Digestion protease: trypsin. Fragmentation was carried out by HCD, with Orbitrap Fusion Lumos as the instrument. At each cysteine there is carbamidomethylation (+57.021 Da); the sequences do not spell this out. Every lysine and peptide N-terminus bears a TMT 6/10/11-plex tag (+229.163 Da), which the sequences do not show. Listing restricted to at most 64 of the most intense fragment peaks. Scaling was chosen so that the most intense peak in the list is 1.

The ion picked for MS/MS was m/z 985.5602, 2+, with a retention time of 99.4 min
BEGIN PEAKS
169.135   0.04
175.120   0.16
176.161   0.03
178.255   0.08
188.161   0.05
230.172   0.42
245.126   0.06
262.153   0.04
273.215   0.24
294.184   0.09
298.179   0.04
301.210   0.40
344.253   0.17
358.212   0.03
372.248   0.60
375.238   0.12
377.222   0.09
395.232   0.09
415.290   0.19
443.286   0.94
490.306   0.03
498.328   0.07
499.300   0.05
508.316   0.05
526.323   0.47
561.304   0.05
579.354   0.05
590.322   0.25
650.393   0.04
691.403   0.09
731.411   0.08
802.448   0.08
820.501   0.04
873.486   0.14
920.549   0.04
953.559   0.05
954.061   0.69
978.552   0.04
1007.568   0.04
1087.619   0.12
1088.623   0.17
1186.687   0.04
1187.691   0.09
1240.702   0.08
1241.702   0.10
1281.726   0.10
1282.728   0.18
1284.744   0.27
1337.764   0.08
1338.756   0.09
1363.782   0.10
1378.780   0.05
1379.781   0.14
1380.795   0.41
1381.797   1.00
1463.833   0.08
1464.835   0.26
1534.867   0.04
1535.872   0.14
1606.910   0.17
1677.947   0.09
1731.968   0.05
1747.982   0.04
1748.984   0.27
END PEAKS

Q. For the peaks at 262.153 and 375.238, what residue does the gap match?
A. Gap of 113.085 observed, consistent with residue mass 113.084 for leucine or isoleucine (L/I).

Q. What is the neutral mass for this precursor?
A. First m/z − 1.00728, then × 2: 1969.106 Da.

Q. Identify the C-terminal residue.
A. Arginine, i.e. R.

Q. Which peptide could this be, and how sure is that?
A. AAAM(+15.99)PPVTIAAGLGELSR (0.99)

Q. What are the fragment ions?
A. 175.120 -> y1, 230.172 -> cleaved tag, 245.126 -> y2-NH3, 262.153 -> y2, 273.215 -> a1, 294.184 -> int PPV, 298.179 -> int PVT, 301.210 -> b1, 344.253 -> a2, 358.212 -> y3-NH3, 372.248 -> b2, 375.238 -> y3, 395.232 -> int PPVT, 415.290 -> a3, 443.286 -> b3, 508.316 -> int PPVTI, 526.323 -> b4-CH4SO, 561.304 -> y5, 579.354 -> int PPVTIA, 590.322 -> b4, 731.411 -> y7, 802.448 -> y8, 873.486 -> y9, 920.549 -> b8-CH4SO, 953.559 -> p-CH4SO++, 1087.619 -> y11, 1186.687 -> y12, 1380.795 -> y14, 1463.833 -> y15-CH4SO, 1534.867 -> y16-CH4SO

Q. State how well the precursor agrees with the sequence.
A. The calculated m/z is 985.5507, so the error is +9.6 ppm.

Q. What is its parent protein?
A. Reductive dehalogenase (Dhaf_0713, B8FVZ1), residues 284 to 301.

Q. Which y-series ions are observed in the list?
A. y1, y2, y3, y5, y7, y8, y9, y11, y12 and y14.